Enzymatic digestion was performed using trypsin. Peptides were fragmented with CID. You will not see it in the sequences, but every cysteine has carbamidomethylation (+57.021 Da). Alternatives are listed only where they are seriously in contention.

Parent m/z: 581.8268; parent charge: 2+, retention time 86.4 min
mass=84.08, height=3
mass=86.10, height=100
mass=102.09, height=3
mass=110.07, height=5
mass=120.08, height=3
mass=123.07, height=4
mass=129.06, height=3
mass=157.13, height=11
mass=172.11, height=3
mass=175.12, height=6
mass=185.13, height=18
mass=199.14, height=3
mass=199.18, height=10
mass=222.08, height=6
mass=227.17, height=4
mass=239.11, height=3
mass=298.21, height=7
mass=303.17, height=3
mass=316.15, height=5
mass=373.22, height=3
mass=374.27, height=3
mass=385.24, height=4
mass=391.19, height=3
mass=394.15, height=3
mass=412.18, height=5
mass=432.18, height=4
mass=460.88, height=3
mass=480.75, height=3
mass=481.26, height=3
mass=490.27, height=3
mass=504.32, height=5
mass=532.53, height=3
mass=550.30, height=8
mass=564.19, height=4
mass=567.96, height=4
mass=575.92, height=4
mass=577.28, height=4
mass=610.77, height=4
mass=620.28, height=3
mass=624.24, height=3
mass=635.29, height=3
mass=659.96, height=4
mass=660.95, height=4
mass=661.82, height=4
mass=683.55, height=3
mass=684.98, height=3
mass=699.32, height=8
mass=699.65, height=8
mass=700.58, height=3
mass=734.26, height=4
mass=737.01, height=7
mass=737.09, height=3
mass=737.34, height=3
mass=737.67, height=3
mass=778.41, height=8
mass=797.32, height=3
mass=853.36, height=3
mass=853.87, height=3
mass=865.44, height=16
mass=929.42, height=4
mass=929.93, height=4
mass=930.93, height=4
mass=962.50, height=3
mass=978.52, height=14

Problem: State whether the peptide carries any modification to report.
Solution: No, none.

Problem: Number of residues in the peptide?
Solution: 10 amino acid residues.

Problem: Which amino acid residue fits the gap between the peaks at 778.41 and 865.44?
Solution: The separation is 87.03, consistent with serine (S) at residue mass 87.03.

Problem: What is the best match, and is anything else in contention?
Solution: ALLSDLFVER 0.99

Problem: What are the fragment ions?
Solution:
175.12: y1
550.30: y4
778.41: y6
865.44: y7
978.52: y8
185.13: b2
298.21: b3
385.24: b4
481.26: y8-NH3²⁺
157.13: a2
316.15: int(LSD)
86.10: Imm-L/I
120.08: Imm-F

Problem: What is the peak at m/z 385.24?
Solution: Ion b4 is the peak at m/z 385.24: the first 4 residues (ALLS), charge 1+.

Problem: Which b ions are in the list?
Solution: b2, b3 and b4.